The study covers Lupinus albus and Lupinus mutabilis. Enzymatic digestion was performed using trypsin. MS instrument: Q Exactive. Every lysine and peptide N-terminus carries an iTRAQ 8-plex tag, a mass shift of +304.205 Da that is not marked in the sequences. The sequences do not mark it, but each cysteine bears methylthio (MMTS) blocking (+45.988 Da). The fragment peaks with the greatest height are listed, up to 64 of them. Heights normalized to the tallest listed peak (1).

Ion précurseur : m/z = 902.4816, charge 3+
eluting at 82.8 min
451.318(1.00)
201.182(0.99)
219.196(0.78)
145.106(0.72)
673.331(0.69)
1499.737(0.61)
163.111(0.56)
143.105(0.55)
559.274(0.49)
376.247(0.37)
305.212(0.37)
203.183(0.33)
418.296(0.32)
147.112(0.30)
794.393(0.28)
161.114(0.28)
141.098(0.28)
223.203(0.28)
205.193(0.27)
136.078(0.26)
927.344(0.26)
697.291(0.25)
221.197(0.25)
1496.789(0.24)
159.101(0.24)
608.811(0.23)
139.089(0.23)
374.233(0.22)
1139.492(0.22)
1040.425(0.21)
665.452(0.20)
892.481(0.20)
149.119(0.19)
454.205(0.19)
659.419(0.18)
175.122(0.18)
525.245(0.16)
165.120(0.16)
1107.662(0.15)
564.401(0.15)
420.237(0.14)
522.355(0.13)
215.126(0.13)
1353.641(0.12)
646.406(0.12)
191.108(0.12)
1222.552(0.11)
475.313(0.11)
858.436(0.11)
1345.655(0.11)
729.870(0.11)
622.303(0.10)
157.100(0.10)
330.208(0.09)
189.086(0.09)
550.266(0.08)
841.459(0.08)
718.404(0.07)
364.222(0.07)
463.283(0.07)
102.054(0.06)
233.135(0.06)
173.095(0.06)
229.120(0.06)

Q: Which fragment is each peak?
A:
451.32  y1
522.36  y2
659.42  y3
330.21  y3++
376.25  b1
463.28  b2
559.27  b8++
608.81  b9++
1345.66  b10
673.33  b10++
729.87  b11++
794.39  b12++
550.27  b8-H2O++
102.05  imm. E
305.21  tag ion

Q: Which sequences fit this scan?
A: {"ASHAETTDVEIEFAIQHAK": "confident, 99%"}